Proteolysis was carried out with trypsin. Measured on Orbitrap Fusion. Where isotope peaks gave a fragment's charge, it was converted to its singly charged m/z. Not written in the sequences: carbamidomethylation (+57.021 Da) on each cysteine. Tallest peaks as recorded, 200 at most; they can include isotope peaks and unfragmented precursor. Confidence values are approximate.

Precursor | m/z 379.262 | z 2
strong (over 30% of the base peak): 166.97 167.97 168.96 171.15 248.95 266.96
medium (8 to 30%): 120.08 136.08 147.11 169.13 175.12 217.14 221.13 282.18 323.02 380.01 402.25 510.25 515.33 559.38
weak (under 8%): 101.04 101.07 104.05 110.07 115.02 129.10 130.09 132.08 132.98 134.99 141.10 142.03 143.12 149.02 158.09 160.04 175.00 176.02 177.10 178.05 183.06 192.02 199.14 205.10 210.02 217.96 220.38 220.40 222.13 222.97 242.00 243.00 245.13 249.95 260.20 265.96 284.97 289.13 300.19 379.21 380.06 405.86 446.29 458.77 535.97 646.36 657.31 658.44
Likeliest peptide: VVLSVLK, 0.45 / VVSVLIK, 0.40
Observed mass: 756.509 Da
Annotated peaks for the first candidate:
* 147.11 = y1
* 260.20 = y2
* 446.29 = y4
* 559.38 = y5
* 658.44 = y6
* 199.14 = b2
* 129.10 = y1-H2O
* 130.09 = y1-NH3
* 171.15 = a2